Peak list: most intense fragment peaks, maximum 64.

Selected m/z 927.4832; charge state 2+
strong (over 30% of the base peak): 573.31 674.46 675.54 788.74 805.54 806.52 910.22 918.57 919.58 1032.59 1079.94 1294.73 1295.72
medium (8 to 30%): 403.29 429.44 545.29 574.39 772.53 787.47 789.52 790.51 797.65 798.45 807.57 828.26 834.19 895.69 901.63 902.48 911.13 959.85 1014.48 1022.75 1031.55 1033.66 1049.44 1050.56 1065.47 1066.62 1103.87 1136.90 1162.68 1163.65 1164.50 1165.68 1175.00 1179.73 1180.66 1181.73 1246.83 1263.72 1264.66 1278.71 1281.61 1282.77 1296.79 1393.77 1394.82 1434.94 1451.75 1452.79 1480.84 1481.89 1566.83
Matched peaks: y3 at 403.29, y5 at 573.31, y5 M+1 at 574.39, y6 at 674.46, b7-NH3 at 772.53, y7-H2O at 787.47, b7 at 789.52, b7 M+1 at 790.51, y14++ at 797.65, y7 at 805.54, y7 M+1 at 806.52, b9-H2O at 1031.55, b9-NH3 at 1032.59, b9-NH3 M+1 at 1033.66, b10-H2O or y10-NH3 at 1162.68, b10-NH3 at 1163.65, b10-NH3 M+1 at 1164.50, y10 at 1179.73, b10 at 1180.66, b11-H2O at 1263.72, b11-NH3 at 1264.66, b11 at 1281.61, y11 at 1294.73, y12 at 1393.77, b13 at 1451.75, b13 M+1 at 1452.79, y13 at 1480.84
Peptide candidates: {"FLLSVDNFLMTGINNR": "99%"}
Chemical formula: C83H132N22O24S; Error: +0.7 ppm; Intensity explained: 47%; Backbone bonds with an ion: 10 of 15; Observed mass: 1852.952 Da

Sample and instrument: Organisms in this study: Bathymodiolus thermophilus and Bathymodiolus azoricus. Experimental condition: material: gill tissue. Enzymatic digestion was performed using trypsin. Fragment masses are of low resolution, good to about 0.5 m/z.